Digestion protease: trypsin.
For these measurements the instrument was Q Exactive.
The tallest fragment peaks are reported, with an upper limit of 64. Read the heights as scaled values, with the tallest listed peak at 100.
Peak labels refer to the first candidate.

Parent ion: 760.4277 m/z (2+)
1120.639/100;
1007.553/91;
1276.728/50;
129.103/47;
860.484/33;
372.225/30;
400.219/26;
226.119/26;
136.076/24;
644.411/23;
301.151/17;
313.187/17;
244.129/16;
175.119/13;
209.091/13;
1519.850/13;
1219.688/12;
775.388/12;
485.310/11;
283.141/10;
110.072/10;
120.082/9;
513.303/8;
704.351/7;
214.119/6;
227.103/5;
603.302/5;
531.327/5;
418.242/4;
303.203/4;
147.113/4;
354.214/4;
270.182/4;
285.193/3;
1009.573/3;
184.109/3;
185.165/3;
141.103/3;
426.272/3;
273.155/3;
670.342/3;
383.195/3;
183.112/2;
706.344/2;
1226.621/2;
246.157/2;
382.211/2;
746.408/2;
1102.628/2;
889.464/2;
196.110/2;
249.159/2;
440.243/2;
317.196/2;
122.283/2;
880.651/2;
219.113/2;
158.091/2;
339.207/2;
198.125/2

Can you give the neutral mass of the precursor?
1518.841 Da. Working: subtract the proton mass 1.00728 from the m/z, then multiply by 2.

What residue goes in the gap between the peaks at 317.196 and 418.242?
Here the gap is 101.046, a match for threonine (T) with its residue mass of 101.048.

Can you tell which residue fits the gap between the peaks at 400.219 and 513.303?
Delta = 113.084; match: leucine or isoleucine (L/I) (residue mass 113.084).

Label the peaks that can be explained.
175.119 y1, 246.157 y2, 317.196 y3, 418.242 y4, 531.327 y5, 644.411 y6, 860.484 y8, 1007.553 y9, 1120.639 y10, 1276.728 y12, 244.129 b2, 301.151 b3, 400.219 b4, 513.303 b5, 158.091 y1-17, 226.119 b2-18, 227.103 b2-17, 283.141 b3-18, 382.211 b4-18, 383.195 b4-17, 273.155 a3, 372.225 a4, 485.310 a5, 1519.850 prec, 270.182 int(GVI), 285.193 int(KGV), 120.082 immonium F

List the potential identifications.
DKGVIFTDILTAAR 99%

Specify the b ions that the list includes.
b2, b3, b4 and b5.

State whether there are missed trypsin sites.
1 found, after K2.

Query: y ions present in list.
y1, y2, y3, y4, y5, y6, y8, y9, y10 and y12.

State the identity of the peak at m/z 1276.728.
The ion y12 accounts for m/z 1276.728: the last 12 residues (GVIFTDILTAAR), charge 1+.